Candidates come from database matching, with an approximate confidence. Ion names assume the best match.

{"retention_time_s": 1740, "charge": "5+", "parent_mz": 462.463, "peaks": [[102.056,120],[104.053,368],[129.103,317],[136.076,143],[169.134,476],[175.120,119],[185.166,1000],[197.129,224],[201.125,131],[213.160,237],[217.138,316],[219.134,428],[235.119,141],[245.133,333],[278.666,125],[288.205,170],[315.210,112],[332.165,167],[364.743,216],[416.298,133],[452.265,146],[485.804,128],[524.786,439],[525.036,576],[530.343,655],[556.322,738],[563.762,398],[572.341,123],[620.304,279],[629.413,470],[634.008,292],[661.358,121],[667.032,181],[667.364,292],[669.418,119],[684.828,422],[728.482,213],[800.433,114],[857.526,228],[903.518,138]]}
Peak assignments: 175.120 (y1); 288.205 (y2); 416.298 (y3); 530.343 (y4); 629.413 (y5); 315.210 (y5^2); 728.482 (y6); 364.743 (y6^2); 857.526 (y7); 485.804 (y8^2); 800.433 (y13^2); 634.008 (y16^3); 667.032 (y17^3); 213.160 (b2); 185.166 (a2); 102.056 (Imm-E); 136.076 (Imm-Y); 667.364 (y17^3 M+1)
Suggested sequence: VIPVGDKHEEYALEVVNKLR (near certain, 99%)
Mods: none
Calculated monoisotopic mass: 2307.2587 Da
Share of listed intensity explained: 42%
Backbone bonds with an ion: 12 of 19
Taxon: Methanococcus maripaludis
Observed mass: 2307.279 Da
Residues the ladder does not order: V1-I2, G5-K7, H8-A12

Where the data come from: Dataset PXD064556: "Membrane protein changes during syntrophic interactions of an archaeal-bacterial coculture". Species in the dataset: Nitratidesulfovibrio vulgaris str. Hildenborough and Methanococcus maripaludis S2. The sample: material: whole cells; medium: CCMA medium, anaerobic, 37 °C; time: stationary phase. The peptides result from digestion with trypsin. Instrument = Orbitrap Exploris 480; fragmentation = HCD.